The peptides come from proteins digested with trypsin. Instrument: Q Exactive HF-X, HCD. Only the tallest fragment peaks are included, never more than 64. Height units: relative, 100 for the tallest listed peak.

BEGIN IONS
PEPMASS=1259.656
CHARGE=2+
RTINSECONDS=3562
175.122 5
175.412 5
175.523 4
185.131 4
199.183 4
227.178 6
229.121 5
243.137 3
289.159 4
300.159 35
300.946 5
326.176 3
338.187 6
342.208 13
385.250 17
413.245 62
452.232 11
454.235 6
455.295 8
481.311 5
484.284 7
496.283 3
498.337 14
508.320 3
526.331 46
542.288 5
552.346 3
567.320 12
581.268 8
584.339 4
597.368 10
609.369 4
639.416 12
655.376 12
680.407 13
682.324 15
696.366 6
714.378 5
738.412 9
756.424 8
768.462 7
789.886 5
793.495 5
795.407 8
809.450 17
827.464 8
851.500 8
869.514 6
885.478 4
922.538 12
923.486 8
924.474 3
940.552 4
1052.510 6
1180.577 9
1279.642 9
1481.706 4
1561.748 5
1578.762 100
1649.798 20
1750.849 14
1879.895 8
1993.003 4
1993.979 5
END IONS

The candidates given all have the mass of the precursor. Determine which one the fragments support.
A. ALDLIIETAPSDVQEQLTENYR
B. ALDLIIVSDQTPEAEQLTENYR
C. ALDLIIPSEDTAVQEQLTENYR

Option A, ALDLIIETAPSDVQEQLTENYR. Matched b and y fragment ions: 22 for A, 16 for B and 15 for C.

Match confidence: 99%
Peaks accounted for:
- y1, 175.122
- b2, 185.131
- internal LI-28, 199.183
- internal LI, 227.178
- internal LD, 229.121
- internal IE, 243.137
- b3, 300.159
- y2, 338.187
- internal LDL, 342.208
- a4, 385.250
- b4, 413.245
- y3, 452.232
- internal LDLI, 455.295
- a5, 498.337
- b5-18, 508.320
- b5, 526.331
- b6, 639.416
- y5, 682.324
- b7, 768.462
- y13(2+), 789.886
- y6, 795.407
- b8-18, 851.500
- b8, 869.514
- b9-18, 922.538
- b9, 940.552
- y8, 1052.510
- y9, 1180.577
- y10, 1279.642
- y12, 1481.706
- y13-17, 1561.748
- y13, 1578.762
- y14, 1649.798
- y15, 1750.849
- y16, 1879.895